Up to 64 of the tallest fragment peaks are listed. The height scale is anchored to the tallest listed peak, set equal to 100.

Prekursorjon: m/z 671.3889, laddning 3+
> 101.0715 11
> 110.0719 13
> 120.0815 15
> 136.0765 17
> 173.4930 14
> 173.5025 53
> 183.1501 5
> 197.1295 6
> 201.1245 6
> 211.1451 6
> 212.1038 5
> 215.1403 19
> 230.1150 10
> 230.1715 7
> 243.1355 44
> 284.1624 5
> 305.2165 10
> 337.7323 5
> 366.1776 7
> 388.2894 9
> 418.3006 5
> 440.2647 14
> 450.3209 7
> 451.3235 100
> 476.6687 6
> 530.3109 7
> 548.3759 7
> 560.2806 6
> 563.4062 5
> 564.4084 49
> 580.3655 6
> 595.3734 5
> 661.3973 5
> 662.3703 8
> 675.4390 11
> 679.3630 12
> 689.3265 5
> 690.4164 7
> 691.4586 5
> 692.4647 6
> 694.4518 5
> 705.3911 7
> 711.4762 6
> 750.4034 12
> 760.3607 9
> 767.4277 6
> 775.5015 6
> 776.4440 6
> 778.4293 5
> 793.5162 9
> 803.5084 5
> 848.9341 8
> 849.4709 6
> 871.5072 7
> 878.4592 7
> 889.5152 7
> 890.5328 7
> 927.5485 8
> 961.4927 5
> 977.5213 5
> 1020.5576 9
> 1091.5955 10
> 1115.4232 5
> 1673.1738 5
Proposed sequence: IEVPLHSLMAQTQLK(+304.21)
ID confidence: 99%
Lower-ranked matches: nothing close
Modifications: a TMTpro tag on K15
Chemical formula: C84[13C]7H155N21[15N]2O25S
Mass error: -0.6 ppm
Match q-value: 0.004
Protein's organism: Mus musculus
Residues whose order the peaks leave open: I1-E2, V3-S7
Labelled peaks:
m/z 101.0715: imm. Q
m/z 110.0719: imm. H
m/z 183.1501: int(PL-CO)
m/z 197.1295: int(VP)
m/z 201.1245: int(SL)
m/z 211.1451: int(PL)
m/z 212.1038: int(QT-H2O)
m/z 215.1403: a2
m/z 230.1150: int(QT)
m/z 243.1355: b2
m/z 305.2165: cleaved tag
m/z 451.3235: y1
m/z 564.4084: y2
m/z 675.4390: y3-NH3
m/z 679.3630: int(PLHSLM)
m/z 692.4647: y3
m/z 775.5015: y4-H2O
m/z 776.4440: b7
m/z 793.5162: y4
m/z 871.5072: b8-H2O
m/z 889.5152: b8
m/z 1020.5576: b9
m/z 1091.5955: b10

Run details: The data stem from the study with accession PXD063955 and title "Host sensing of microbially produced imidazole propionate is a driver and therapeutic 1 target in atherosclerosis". This sample is of Mus musculus origin. Cleavage enzyme: trypsin. How were the spectra acquired? On Orbitrap Fusion, using HCD.